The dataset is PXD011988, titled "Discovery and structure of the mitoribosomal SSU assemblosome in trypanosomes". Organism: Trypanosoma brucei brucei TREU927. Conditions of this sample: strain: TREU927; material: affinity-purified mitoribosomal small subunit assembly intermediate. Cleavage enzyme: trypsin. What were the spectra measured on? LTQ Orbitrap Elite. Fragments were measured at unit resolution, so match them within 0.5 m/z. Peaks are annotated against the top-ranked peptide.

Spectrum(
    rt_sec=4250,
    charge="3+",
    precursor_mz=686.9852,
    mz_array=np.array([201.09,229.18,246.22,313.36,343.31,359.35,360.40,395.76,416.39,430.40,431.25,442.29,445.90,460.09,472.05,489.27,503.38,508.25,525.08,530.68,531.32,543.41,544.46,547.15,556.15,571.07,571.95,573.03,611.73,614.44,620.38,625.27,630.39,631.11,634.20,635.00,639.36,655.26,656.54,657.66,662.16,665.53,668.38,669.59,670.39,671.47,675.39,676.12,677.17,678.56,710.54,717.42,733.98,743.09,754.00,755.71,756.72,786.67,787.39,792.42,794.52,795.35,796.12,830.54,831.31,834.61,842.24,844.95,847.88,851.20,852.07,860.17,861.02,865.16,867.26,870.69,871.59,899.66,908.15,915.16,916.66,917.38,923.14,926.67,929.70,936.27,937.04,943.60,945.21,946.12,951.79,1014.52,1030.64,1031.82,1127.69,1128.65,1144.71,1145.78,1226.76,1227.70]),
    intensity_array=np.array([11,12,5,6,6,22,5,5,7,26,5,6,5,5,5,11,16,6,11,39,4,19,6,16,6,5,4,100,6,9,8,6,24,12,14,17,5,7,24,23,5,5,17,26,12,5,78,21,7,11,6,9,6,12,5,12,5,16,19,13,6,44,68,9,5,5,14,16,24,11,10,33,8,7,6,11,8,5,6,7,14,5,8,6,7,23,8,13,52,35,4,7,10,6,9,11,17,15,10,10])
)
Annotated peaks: 246.22 = y2 +AR | 416.39 = y4 +LG | 547.15 = y5 +M | 678.56 = y6 +M | 792.42 = y7 +N | 860.17 = y15^2 | 916.66 = y16^2 +L | 945.21 = y17^2 +G | 508.25 = b5 | 503.38 = b10^2 | 634.20 = b12^2 +YV | 229.18 = y2-NH3
Top candidate: GLGLEPNAQSYVNMMLGAR with a calcium ion in place of two protons (+37.947 Da) (unlocalised) (0.90)
From protein: Mitochondrial RNA binding complex 1 subunit (Tb10.70.7960, Q38CK0) | Location: 172-190 | Neutral mass: 2057.934 Da